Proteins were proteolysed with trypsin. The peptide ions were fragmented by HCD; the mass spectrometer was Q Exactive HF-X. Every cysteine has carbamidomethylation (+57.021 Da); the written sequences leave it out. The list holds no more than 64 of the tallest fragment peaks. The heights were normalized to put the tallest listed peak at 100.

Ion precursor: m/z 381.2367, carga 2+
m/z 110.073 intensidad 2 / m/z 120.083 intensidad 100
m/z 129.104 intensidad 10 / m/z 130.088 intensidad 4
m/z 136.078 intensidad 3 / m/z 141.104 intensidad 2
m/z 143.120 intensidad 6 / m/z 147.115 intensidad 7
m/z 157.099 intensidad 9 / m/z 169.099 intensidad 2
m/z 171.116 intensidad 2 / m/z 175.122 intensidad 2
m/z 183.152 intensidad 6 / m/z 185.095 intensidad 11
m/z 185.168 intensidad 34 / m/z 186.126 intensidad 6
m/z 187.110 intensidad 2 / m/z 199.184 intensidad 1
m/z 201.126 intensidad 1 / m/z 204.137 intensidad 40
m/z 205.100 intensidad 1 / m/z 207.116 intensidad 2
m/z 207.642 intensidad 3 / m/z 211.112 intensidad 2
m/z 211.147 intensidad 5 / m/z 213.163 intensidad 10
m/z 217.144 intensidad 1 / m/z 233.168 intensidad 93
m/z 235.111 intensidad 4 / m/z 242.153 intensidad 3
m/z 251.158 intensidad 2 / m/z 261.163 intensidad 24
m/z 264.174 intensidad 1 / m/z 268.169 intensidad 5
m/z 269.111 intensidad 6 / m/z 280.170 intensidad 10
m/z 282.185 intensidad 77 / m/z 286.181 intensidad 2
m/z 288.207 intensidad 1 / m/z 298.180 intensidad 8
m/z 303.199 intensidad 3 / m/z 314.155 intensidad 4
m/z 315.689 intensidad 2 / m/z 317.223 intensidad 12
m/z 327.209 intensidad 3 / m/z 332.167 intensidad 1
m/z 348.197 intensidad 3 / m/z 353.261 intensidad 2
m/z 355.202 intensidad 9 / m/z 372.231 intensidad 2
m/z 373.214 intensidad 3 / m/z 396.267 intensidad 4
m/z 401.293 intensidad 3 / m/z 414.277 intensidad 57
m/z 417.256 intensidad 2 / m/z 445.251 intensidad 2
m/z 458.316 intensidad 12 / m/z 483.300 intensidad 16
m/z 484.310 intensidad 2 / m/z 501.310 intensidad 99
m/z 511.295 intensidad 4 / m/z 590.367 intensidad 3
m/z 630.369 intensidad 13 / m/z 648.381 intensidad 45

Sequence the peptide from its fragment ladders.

From precursor m/z 381.2367 and charge 2+, the neutral mass comes to 760.459 Da.

y series, read from the C-terminus, beginning at water plus a proton (19.018):
y1 147.115: +128.097 = K
y2 204.137: +57.022 = G
y3 317.223: +113.086 = L/I
y4 414.277: +97.054 = P
y5 501.310: +87.033 = S
y6 648.381: +147.071 = F
From the last y ion up to MH+: 113.09 = L/I

Reading the b ions from the N-terminus, with a proton (1.007) as the start:
b2 261.163: +260.156 = a mass that would fit F + L/I
b3 348.197: +87.034 = S
b4 445.251: +97.054 = P
The gap from the last b ion to the whole peptide (MH+, less water) is 298.20, which corresponds to a gap (residues unknown)

Answer: the peptide is LFSPLGK, with calculated mass 760.448 Da. The ladders do not distinguish L from I.

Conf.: secure, 99%
Peak annotations: imm(F) 120.083, y1-H2O 129.104, y1-NH3 130.088, int. LG-CO 143.120, y1 147.115, int. SP-CO 157.099, int. LG 171.116, int. PL-CO 183.152, int. SP 185.095, y2-H2O 186.126, y2-NH3 187.110, y2 204.137, int. FS-CO 207.116, y4^2 207.642, int. PL 211.147, a2 233.168, int. FS 235.111, y5-H2O^2 242.153, y5^2 251.158, b2 261.163, int. PLG 268.169, int. SPL-H2O 280.170, int. SPL 298.180, int. FSP-H2O 314.155, y6-H2O^2 315.689, y3 317.223, int. FSP 332.167, b3 348.197, int. SPLG 355.202, precursor-H2O^2 372.231, y4-H2O 396.267, y4 414.277, a4 417.256, b4 445.251, y5-H2O 483.300, y5 501.310, y6-H2O 630.369, y6 648.381